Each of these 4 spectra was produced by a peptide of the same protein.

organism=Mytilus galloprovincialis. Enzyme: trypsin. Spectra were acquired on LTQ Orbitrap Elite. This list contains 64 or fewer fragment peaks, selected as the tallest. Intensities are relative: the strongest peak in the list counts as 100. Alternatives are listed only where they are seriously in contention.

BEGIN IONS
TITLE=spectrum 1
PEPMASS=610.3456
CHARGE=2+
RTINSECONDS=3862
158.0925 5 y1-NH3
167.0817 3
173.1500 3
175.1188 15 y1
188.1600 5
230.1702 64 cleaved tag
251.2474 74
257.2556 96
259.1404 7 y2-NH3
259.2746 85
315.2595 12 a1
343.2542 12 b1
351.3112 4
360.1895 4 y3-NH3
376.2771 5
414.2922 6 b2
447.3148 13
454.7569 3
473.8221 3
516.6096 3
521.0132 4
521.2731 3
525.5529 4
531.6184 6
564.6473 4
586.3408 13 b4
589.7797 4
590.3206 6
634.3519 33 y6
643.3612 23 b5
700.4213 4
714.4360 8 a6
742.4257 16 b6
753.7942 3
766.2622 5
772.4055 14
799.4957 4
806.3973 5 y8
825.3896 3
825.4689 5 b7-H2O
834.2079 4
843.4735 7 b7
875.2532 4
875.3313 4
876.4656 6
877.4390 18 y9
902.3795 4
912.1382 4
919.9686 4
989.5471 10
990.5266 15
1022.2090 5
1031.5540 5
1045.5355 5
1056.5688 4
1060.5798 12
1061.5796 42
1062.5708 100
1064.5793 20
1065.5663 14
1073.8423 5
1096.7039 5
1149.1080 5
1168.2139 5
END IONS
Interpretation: [+229.1629]-LAGDGVTTTR (prob. 0.99)

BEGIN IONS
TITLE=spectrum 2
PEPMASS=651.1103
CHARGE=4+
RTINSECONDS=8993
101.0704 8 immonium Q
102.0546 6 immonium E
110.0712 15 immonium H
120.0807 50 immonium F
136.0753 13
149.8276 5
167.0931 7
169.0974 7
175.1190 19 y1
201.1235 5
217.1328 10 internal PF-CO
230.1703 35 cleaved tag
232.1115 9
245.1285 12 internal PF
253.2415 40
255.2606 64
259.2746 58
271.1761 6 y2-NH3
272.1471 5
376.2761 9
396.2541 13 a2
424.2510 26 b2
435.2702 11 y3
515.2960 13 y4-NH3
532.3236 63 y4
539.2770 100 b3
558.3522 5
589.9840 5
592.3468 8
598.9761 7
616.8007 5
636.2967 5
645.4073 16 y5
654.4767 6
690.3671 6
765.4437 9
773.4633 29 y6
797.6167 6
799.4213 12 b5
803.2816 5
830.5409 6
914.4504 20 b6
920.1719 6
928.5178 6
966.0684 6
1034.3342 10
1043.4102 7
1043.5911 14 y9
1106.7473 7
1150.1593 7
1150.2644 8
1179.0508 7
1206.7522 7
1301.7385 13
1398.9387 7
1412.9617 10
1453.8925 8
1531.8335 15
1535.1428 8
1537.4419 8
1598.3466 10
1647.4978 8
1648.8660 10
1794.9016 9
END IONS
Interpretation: [+229.1629]-GHDLFDTEGK[+229.1629]GNVQLPFIR (prob. 0.99)

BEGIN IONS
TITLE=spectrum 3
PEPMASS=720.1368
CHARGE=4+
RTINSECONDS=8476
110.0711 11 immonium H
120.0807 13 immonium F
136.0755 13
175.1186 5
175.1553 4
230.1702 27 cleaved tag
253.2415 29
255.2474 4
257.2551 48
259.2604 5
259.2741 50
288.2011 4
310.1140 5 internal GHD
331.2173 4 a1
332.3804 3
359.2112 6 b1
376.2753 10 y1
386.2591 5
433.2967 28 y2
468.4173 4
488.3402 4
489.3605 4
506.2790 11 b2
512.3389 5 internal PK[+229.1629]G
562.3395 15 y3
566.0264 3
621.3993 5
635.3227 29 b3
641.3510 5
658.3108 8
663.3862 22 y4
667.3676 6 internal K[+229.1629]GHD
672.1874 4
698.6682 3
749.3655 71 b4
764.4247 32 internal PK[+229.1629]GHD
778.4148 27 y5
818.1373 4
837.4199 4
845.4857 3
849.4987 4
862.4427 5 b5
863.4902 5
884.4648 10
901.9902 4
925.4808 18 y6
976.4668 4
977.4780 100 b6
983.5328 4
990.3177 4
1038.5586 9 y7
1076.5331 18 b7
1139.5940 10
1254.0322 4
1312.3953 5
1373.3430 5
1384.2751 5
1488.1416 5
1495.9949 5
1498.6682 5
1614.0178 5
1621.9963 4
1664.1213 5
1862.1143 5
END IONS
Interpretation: [+229.1629]-EFENIDVPK[+229.1629]GHDLFDTEGK[+229.1629] (prob. 0.99)

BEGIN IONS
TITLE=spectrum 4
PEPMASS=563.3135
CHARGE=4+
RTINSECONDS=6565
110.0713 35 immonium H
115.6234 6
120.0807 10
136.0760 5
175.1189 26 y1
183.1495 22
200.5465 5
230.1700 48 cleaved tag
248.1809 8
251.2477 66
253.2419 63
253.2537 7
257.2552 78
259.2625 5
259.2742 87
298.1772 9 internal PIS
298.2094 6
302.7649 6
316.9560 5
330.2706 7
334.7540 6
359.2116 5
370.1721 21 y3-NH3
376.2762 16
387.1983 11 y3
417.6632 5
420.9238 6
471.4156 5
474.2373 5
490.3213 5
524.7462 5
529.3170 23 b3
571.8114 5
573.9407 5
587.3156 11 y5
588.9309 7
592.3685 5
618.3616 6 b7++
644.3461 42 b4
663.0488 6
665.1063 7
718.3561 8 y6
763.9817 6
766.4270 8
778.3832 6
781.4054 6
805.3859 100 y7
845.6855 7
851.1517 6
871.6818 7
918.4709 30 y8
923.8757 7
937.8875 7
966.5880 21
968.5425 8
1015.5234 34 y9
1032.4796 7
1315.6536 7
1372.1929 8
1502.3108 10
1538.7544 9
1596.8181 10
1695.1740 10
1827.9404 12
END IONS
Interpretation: [+229.1629]-ALDDK[+229.1629]PHPISMSLPDR (prob. 0.99)

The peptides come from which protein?
NAD(P)H oxidase (H2O2-forming) (MGAL_10B003361, A0A8B6EV54).

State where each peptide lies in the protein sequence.
EFENIDVPKGHDLFDTEGK (113-131), GHDLFDTEGKGNVQLPFIR (122-140), ALDDKPHPISMSLPDR (191-206), LAGDGVTTTR (1025-1034).

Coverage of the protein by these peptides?
54 of 1497 residues, which is 4%.